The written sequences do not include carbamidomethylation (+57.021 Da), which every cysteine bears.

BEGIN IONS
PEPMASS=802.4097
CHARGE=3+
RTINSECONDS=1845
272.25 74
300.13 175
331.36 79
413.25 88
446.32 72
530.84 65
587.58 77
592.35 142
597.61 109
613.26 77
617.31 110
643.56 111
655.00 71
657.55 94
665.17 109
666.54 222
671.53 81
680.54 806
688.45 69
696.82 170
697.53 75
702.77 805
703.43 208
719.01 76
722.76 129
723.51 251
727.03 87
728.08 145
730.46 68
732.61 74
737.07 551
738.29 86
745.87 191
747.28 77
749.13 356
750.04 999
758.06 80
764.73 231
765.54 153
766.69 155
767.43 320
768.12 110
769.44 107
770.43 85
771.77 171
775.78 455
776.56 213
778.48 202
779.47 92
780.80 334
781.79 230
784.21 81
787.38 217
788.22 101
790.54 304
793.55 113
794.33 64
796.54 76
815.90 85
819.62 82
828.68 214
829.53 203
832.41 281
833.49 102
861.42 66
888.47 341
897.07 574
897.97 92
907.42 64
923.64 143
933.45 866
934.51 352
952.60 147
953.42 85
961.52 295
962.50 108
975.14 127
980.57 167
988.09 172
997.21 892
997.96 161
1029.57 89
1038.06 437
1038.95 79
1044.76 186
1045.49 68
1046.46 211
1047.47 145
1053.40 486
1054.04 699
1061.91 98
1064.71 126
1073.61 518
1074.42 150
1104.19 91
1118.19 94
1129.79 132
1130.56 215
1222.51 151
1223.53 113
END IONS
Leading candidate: LWLAEHTNQEHITGSLEDAIK - very strong, 99%
Formula: C106H165N29O35; Calculated mass: 2404.2023 Da; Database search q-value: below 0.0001; Stretches of unproven order: L1-W2, T7-E10, L16-E17, I20-K21
Peak labels:
272.25,a2
300.13,b2
331.36,y3
413.25,b3
446.32,y4
592.35,y11(2+)
613.26,b5
680.54,b11(2+)
688.45,y6
702.77,y19(3+)
737.07,b12(2+)
787.38,b13(2+)
796.54,precursor-18(3+)
815.90,b14(2+)
828.68,y15(2+)
832.41,y8
833.49,y8 iso1
897.07,y16(2+)
933.45,y9
934.51,y9 iso1
961.52,y17(2+)
980.57,b17(2+)
997.21,y18(2+)
1038.06,b18(2+)
1046.46,y10
1047.47,y10 iso1
1053.40,y19(2+)
1073.61,b19(2+)
1222.51,b10
1223.53,b10 iso1

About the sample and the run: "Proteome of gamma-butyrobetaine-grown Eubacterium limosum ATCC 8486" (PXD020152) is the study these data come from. The analysed material came from Eubacterium limosum. The sample: strain: ATCC 8486; genome: CP019962.1; material: cells; treatment: gamma-butyrobetaine as growth substrate; dose: 50 mM; medium: defined anaerobic low salt medium. Proteolysis: trypsin. Instrument used: Orbitrap Fusion. Fragment m/z values are accurate only to about 0.5.